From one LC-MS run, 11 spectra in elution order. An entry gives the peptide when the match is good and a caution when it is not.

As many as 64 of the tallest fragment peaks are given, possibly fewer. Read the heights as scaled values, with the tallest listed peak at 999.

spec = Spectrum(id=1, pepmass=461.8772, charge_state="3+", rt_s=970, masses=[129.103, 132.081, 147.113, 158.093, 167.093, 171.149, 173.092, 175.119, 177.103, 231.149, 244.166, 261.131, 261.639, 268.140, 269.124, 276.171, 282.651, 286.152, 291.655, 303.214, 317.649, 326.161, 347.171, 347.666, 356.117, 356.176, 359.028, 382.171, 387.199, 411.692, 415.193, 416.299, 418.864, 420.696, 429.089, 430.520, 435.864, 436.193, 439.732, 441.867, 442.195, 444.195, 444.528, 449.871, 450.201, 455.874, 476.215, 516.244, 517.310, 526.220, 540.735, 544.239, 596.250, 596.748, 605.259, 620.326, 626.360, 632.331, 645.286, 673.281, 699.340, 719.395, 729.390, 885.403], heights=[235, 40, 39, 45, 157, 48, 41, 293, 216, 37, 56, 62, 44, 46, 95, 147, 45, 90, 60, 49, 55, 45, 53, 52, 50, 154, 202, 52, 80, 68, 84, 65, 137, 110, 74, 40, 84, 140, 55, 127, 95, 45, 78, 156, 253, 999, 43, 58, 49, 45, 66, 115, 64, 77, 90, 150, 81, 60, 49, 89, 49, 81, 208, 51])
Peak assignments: 175.119 (y1 +R), 303.214 (y2 +K), 416.299 (y3 +L), 356.176 (y5^2 +E(+37.95)Q), 420.696 (y6^2 +E), 418.864 (y9^3 +REE), 286.152 (b2 +ER), 415.193 (b3 +E), 544.239 (b4 +E), 673.281 (b5 +E), 605.259 (b9^2), 158.093 (y1-NH3), 347.171 (y5-H2O^2), 347.666 (y5-NH3^2), 411.692 (y6-H2O^2), 476.215 (y7-H2O^2), 540.735 (y8-H2O^2), 268.140 (b2-H2O), 269.124 (b2-NH3), 526.220 (b4-H2O), 596.250 (b9-H2O^2), 596.748 (b9-NH3^2), 387.199 (a3), 516.244 (a4), 645.286 (a5), 455.874 (parent-H2O^3)
ID: EREEEEQLKR and a calcium ion in place of two protons (+37.947 Da), position not fixed by the fragments [90%]
Protein match: Gap junction alpha-3 protein (GJA3, Q9Y6H8)
Protein's organism: Homo sapiens

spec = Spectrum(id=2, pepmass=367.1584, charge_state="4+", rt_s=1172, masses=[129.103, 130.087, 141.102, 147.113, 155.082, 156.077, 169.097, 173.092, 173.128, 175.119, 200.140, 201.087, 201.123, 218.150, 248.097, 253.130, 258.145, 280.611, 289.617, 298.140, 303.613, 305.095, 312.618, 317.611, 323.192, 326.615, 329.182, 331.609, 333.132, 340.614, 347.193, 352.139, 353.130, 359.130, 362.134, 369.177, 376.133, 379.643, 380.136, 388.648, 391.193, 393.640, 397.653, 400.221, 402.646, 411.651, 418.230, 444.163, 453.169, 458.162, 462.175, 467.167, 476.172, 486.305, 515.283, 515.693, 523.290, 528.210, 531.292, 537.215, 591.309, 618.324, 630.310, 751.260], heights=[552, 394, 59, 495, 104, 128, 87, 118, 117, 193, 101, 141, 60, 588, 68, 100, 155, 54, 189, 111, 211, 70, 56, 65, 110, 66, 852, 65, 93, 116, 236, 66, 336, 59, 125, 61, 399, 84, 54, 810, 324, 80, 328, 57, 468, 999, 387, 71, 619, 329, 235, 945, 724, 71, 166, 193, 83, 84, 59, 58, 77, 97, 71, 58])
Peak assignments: 147.113 (y1 +K), 218.150 (y2 +A), 347.193 (y3 +E), 418.230 (y4 +A), 515.283 (y5 +P), 258.145 (y5^2), 751.260 (b7), 129.103 (y1-H2O), 130.087 (y1-NH3), 200.140 (y2-H2O), 201.123 (y2-NH3), 329.182 (y3-H2O), 400.221 (y4-H2O), 298.140 (internal AEP), 369.177 (internal AAEP)
ID: ESEPQAAAEPAEAK plus a calcium ion in place of two protons (+37.947 Da), site not determined [40%]; alternatively something unlisted [60%]

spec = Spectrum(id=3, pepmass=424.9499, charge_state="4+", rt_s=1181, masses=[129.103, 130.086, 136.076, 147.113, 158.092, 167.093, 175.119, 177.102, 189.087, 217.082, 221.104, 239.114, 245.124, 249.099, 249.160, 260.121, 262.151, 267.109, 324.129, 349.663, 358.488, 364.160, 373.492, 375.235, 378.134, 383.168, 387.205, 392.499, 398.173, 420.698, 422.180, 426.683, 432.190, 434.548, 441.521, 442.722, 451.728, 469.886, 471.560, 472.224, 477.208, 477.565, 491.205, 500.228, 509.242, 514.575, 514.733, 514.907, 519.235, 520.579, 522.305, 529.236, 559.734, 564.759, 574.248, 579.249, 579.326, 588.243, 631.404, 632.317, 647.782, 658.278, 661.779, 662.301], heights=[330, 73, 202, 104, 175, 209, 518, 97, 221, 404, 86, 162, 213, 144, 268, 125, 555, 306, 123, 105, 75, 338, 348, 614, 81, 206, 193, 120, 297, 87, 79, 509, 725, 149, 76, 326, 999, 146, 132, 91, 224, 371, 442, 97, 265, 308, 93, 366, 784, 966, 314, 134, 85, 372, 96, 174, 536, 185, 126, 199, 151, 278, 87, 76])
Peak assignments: 175.119 (y1 +R), 262.151 (y2 +S), 375.235 (y3 +I), 522.305 (y4 +F), 579.326 (y5 +G), 387.205 (y6^2 +H(+57.02)), 451.728 (y7^2 +E), 509.242 (y8^2 +D), 434.548 (y10^3 +RQ), 477.565 (y11^3 +E), 520.579 (y12^3 +E), 267.109 (b2 +HE), 398.173 (b6^2), 559.734 (b8^2 +EH(+57.02)), 373.492 (b8^3), 588.243 (b9^2 +G), 392.499 (b9^3), 661.779 (b10^2 +F), 441.521 (b10^3), 158.092 (y1-NH3), 245.124 (y2-NH3), 442.722 (y7-H2O^2), 564.759 (y9-NH3^2), 249.099 (b2-H2O), 662.301 (b5-H2O), 239.114 (a2), 420.698 (parent-NH3^4), 324.129 (internal EH(+57.02)), 529.236 (internal ERQD)
ID: HEERQDEH(+57.02)GFISR [60%]; alternatively HEERQDE(+57.02)HGFISR [10%]; alternatively something unlisted [30%]
Localization is not certain.

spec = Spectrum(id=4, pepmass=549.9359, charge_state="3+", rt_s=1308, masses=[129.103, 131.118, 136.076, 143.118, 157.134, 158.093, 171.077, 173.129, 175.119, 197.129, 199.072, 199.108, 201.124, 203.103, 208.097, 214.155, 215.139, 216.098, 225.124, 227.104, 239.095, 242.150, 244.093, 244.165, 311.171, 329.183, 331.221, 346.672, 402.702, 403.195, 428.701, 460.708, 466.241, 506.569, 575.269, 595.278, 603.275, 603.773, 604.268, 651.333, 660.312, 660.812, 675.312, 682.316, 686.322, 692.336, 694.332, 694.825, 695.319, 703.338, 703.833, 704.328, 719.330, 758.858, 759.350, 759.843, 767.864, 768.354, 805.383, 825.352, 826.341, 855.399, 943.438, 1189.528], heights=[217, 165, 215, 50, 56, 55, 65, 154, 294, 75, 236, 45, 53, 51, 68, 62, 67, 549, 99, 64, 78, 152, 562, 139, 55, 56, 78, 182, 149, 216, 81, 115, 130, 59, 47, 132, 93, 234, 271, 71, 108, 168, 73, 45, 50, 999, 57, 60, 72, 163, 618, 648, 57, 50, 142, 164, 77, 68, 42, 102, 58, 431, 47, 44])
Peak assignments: 175.119 (y1 +R), 331.221 (y2 +R), 704.328 (y5 +EEN(+0.98)), 805.383 (y6 +T), 403.195 (y6^2), 575.269 (y9^2 +TEN), 603.773 (y10^2 +G), 660.312 (y11^2 +I), 703.833 (y12^2 +S), 767.864 (y13^2 +Q), 242.150 (b2 +LQ), 329.183 (b3 +S), 158.093 (y1-NH3), 686.322 (y5-H2O), 694.825 (y12-H2O^2), 695.319 (y12-NH3^2), 758.858 (y13-H2O^2), 759.350 (y13-NH3^2), 225.124 (b2-NH3), 311.171 (b3-H2O), 214.155 (a2), 660.812 (y11^2 M+1)
ID: LQSIGTENTEEN(+0.98)RR [70%]; alternatively LQSIGTEN(+0.98)TEENRR [25%]
Localization is not certain.
Protein match: Fructose-bisphosphate aldolase A (ALDOA, P04075)
Protein's organism: Homo sapiens

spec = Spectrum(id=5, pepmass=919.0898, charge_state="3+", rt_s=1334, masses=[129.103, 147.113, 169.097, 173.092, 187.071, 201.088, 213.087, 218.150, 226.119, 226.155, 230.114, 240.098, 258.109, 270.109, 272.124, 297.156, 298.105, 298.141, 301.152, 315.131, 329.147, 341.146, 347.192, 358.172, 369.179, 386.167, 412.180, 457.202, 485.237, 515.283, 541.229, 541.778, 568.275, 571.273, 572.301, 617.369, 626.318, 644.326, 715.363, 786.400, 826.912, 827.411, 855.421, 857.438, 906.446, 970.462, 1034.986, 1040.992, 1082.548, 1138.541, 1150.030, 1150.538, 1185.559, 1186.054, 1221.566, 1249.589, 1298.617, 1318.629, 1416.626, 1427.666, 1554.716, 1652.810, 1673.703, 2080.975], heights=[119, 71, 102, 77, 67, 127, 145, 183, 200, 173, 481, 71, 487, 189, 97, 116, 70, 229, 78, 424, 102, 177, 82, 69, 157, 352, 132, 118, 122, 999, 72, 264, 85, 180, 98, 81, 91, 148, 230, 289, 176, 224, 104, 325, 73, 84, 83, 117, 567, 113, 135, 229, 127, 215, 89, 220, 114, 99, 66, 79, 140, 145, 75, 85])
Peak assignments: 147.113 (y1 +K), 218.150 (y2 +A), 347.192 (y3 +E), 515.283 (y5 +PA), 644.326 (y6 +E), 715.363 (y7 +A), 786.400 (y8 +A), 857.438 (y9 +A), 1082.548 (y11 +PQ), 541.778 (y11^2), 1298.617 (y13 +SE), 1427.666 (y14 +E), 1652.810 (y16 +PK), 826.912 (y16^2), 970.462 (y19^2 +EGT), 1034.986 (y20^2 +E), 1150.030 (y22^2 +TE), 1185.559 (y23^2 +A), 1249.589 (y25^2 +GA), 258.109 (b2 +(+57.02)-AE), 315.131 (b3 +G), 386.167 (b4 +A), 457.202 (b5 +A), 1673.703 (b16), 129.103 (y1-H2O), 626.318 (y6-H2O), 240.098 (b2-H2O), 230.114 (a2), 358.172 (a4), 169.097 (internal PA), 173.092 (internal AT), 187.071 (internal EG), 201.088 (internal AE), 226.119 (internal PQ), 226.155 (internal PK), 272.124 (internal AAE), 297.156 (internal PQA), 298.141 (internal AEP), 301.152 (internal GAAT), 329.147 (internal EGAA), 369.179 (internal AAEP), 568.275 (internal PQAAAE), 571.273 (internal PKESE), 827.411 (y16^2 M+1), 1150.538 (y22^2 M+1), 1186.054 (y23^2 M+1)
ID: (+57.02)-AEGAATEEEGTPKESEPQAAAEPAEAK [60%]; alternatively AE(+57.02)GAATEEEGTPKESEPQAAAEPAEAK [10%]; alternatively something unlisted [30%]
Localization is not certain.

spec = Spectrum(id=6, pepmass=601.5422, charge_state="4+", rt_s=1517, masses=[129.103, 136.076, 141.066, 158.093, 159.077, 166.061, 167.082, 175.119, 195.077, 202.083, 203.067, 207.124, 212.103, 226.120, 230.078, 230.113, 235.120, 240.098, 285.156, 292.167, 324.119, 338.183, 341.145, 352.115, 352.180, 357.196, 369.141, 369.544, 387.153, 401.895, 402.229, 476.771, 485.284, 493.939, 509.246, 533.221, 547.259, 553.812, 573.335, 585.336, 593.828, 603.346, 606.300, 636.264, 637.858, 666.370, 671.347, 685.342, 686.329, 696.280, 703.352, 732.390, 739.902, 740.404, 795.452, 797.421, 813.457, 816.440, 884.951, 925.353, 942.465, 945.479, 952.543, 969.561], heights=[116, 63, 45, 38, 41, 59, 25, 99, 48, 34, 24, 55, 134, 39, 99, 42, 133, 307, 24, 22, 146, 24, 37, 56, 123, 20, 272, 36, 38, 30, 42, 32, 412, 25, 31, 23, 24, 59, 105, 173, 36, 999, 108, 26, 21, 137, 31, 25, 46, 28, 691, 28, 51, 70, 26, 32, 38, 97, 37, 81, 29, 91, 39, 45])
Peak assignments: 175.119 (y1 +R), 969.561 (y8), 485.284 (y8^2), 553.812 (y9^2 +H), 369.544 (y9^3), 401.895 (y10^3 +P), 637.858 (y11^2 +A), 666.370 (y12^2 +G), 739.902 (y13^2 +F), 797.421 (y14^2 +D), 230.078 (b2 +(+57.02)-GD), 636.264 (b5 +YKD), 925.353 (b8 +SSD), 158.093 (y1-NH3), 952.543 (y8-NH3), 476.771 (y8-NH3^2), 593.828 (y10-NH3^2), 202.083 (a2), 226.120 (internal GAP), 136.076 (Y immonium), 402.229 (y10^3 M+1), 740.404 (y13^2 M+1)
ID: (+57.02)-GDYKDSSDFGAPHPQVQSVRR [55%]; alternatively GD(+57.02)YKDSSDFGAPHPQVQSVRR [10%]; alternatively something unlisted [35%]
Localization is not certain.

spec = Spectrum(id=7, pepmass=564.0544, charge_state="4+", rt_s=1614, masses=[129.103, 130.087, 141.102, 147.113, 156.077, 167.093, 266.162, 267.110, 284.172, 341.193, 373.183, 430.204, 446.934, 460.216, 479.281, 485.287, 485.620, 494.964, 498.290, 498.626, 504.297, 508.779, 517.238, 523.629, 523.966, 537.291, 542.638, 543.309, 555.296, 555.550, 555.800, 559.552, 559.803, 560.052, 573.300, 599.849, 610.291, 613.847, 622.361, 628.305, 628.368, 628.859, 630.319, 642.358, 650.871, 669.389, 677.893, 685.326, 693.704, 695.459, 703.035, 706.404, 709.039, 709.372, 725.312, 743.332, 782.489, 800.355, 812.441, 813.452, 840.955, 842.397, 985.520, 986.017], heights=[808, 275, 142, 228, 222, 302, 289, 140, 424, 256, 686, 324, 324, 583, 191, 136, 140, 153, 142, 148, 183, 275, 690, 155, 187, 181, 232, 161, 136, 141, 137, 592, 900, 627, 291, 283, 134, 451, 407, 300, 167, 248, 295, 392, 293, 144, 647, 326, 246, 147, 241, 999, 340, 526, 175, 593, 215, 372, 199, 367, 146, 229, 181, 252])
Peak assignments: 147.113 (y1 +K), 284.172 (y2 +H), 628.305 (y5 +SQE), 743.332 (y6 +D), 842.397 (y7 +V), 840.955 (y14^2), 373.183 (b3 +RTD), 460.216 (b4 +S), 573.300 (b5 +L), 508.779 (b9^2), 613.847 (b11^2 +PI), 706.404 (b12^2 +K(+57.02)), 504.297 (b13^3 +V), 813.452 (b14^2 +D), 542.638 (b14^3), 985.520 (b17^2 +SQE), 703.035 (b18^3 +H), 129.103 (y1-H2O), 130.087 (y1-NH3), 266.162 (y2-H2O), 610.291 (y5-H2O), 559.552 (parent-H2O^4), 559.803 (parent-NH3^4), 267.110 (internal EH), 560.052 (parent-NH3^4 M+1), 986.017 (b17^2 M+1)
ID: RTDSLSSLRPIK(+57.02)VDSQEHK [35%]; alternatively (+57.02)-RTDSLSSLRPIKVDSQEHK [25%]; alternatively RTD(+57.02)SLSSLRPIKVDSQEHK [5%]; alternatively something unlisted [35%]
Localization is not certain.

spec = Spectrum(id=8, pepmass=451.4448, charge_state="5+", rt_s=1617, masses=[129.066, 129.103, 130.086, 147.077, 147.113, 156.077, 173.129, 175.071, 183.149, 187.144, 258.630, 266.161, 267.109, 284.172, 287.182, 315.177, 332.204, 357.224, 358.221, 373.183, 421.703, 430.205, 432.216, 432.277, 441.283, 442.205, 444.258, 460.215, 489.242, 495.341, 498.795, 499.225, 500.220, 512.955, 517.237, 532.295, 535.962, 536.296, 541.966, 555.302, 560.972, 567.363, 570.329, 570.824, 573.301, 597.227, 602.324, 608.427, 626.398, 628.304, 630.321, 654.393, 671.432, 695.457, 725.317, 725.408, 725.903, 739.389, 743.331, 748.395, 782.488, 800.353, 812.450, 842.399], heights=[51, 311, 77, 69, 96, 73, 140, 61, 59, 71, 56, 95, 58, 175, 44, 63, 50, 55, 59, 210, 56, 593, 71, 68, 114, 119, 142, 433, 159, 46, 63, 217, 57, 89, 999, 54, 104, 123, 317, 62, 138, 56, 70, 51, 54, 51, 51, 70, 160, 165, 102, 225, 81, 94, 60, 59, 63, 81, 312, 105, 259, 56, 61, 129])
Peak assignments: 147.113 (y1 +K), 284.172 (y2 +H), 628.304 (y5 +SQE), 743.331 (y6 +D), 842.399 (y7 +V), 421.703 (y7^2), 725.408 (y12^2), 512.955 (y13^3 +S), 812.450 (y14^2 +S), 541.966 (y14^3), 315.177 (b2 +(+57.02)-RT), 430.205 (b3 +D), 517.237 (b4 +S), 630.321 (b5 +L), 129.103 (y1-H2O), 130.086 (y1-NH3), 266.161 (y2-H2O), 725.317 (y6-H2O), 499.225 (b4-H2O), 287.182 (a2), 489.242 (a4), 602.324 (a5), 147.077 (internal SS-CO), 175.071 (internal SS), 267.109 (internal EH), 357.224 (internal SLR), 444.258 (internal SSLR), 495.341 (internal RPIK), 725.903 (y12^2 M+1)
ID: (+57.02)-RTDSLSSLRPIKVDSQEHK [70%]; alternatively something unlisted [30%]

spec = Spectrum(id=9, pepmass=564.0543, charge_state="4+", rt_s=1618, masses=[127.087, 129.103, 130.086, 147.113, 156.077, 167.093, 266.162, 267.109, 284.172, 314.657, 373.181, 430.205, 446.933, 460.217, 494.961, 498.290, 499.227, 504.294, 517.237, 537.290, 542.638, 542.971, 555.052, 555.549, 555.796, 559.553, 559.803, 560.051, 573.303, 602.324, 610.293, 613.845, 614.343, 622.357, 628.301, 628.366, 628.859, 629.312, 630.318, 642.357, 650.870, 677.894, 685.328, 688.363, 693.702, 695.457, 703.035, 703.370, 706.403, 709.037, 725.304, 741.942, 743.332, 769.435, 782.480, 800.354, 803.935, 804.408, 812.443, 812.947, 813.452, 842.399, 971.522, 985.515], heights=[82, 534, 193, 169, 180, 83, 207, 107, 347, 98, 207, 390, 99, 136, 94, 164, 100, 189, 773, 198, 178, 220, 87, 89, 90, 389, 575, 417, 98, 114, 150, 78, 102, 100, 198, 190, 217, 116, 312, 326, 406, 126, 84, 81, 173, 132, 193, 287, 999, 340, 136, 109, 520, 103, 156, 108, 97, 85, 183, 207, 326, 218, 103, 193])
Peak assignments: 147.113 (y1 +K), 284.172 (y2 +H), 628.301 (y5 +SQE), 314.657 (y5^2), 743.332 (y6 +D), 842.399 (y7 +V), 812.443 (y14^2), 430.205 (b3 +(+57.02)-RTD), 517.237 (b4 +S), 630.318 (b5 +L), 537.290 (b9^2), 642.357 (b11^2 +PI), 706.403 (b12^2 +K), 504.294 (b13^3 +V), 813.452 (b14^2 +D), 542.638 (b14^3), 985.515 (b17^2 +SQE), 703.035 (b18^3 +H), 129.103 (y1-H2O), 130.086 (y1-NH3), 266.162 (y2-H2O), 610.293 (y5-H2O), 803.935 (y14-NH3^2), 499.227 (b4-H2O), 602.324 (a5), 559.553 (parent-H2O^4), 559.803 (parent-NH3^4), 267.109 (internal EH), 542.971 (b14^3 M+1), 560.051 (parent-NH3^4 M+1), 703.370 (b18^3 M+1), 812.947 (y14^2 M+1)
ID: (+57.02)-RTDSLSSLRPIKVDSQEHK [60%]; alternatively RTD(+57.02)SLSSLRPIKVDSQEHK [5%]; alternatively something unlisted [35%]
Localization is not certain.

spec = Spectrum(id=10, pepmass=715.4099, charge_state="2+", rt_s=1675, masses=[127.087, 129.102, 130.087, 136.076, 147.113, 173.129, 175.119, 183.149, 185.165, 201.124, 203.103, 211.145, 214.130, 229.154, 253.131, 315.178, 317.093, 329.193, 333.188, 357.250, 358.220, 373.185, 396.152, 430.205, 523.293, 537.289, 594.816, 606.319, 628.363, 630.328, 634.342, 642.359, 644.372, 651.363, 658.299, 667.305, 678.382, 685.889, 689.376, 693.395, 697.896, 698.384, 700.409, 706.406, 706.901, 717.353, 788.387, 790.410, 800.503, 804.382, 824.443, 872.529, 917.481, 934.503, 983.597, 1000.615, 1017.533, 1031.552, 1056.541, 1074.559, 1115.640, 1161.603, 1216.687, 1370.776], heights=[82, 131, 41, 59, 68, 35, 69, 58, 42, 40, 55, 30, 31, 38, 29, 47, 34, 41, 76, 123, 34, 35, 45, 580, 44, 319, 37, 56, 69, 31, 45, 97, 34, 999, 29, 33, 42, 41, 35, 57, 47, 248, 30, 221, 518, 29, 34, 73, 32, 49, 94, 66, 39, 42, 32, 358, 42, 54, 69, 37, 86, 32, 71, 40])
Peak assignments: 147.113 (y1 +K), 357.250 (y3 +PI), 800.503 (y7), 1000.615 (y9 +SL), 1115.640 (y10 +D), 1216.687 (y11 +T), 214.130 (b1 +(+57.02)-R), 315.178 (b2 +T), 430.205 (b3 +D), 630.328 (b5 +SL), 717.353 (b6 +S), 804.382 (b7 +S), 917.481 (b8 +L), 537.289 (b9^2 +R), 642.359 (b11^2 +PI), 129.102 (y1-H2O), 130.087 (y1-NH3), 983.597 (y9-NH3), 1056.541 (b9-NH3), 706.406 (parent-H2O^2), 706.901 (parent-NH3^2), 173.129 (internal SL-CO), 183.149 (internal PI-CO), 201.124 (internal SL), 211.145 (internal PI)
ID: (+57.02)-RTDSLSSLRPIK [85%]; alternatively something unlisted [15%]
Protein match: Beta-crystallin B2 (CRYBB2, P43320)
Protein's organism: Homo sapiens

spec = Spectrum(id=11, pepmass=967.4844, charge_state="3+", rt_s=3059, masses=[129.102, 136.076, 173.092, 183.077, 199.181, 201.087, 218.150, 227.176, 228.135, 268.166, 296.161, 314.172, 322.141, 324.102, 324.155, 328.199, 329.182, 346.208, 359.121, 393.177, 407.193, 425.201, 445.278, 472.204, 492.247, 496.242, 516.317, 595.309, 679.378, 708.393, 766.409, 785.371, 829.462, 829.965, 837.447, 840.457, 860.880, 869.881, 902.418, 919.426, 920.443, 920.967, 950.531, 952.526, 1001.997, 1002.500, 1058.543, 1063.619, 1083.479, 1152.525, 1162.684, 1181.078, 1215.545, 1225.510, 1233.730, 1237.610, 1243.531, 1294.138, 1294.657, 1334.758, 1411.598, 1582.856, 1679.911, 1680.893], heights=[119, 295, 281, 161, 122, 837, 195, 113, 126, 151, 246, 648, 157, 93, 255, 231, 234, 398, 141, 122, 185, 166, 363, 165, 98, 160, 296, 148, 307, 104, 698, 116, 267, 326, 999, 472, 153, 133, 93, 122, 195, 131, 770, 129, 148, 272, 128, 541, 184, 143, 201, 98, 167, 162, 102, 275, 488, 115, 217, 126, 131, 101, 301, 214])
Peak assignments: 218.150 (y2 +AK), 346.208 (y3 +Q), 445.278 (y4 +V), 516.317 (y5 +A), 679.378 (y6 +Y), 766.409 (y7 +S), 837.447 (y8 +A), 950.531 (y9 +L), 1063.619 (y10 +L), 1162.684 (y11 +V), 1233.730 (y12 +A), 1334.758 (y13 +T), 1582.856 (y15 +PE(+21.98)), 1679.911 (y16 +P), 840.457 (y16^2), 1001.997 (y18^2 +YC(+57.02)), 1058.543 (y19^2 +I), 1237.610 (y22^2 +NDE), 1294.138 (y23^2 +L), 201.087 (b2 +EA), 314.172 (b3 +I), 785.371 (b7), 129.102 (y1-H2O), 328.199 (y3-H2O), 329.182 (y3-NH3), 183.077 (b2-H2O), 296.161 (b3-H2O), 173.092 (a2), 199.181 (internal IL-CO), 227.176 (internal IL), 228.135 (internal LN), 322.141 (internal ASY), 324.102 (internal YC(+57.02)), 359.121 (internal NDE), 393.177 (internal ASYA), 472.204 (internal LNDE), 136.076 (Y immonium), 1002.500 (y18^2 M+1)
ID: EAILNDEIYC(+57.02)PPETAVLLASYAVQAK and a sodium ion in place of a proton (+21.982 Da), position not fixed by the fragments [90%]
Protein match: Radixin (RDX, P35241)
Protein's organism: Homo sapiens

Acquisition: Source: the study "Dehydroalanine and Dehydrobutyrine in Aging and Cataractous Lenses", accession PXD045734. The sample is from Homo sapiens. Conditions of this sample: material: lens fiber cells; extract: urea-insoluble fraction. Protease: trypsin. How were the spectra acquired? On Q Exactive, using HCD.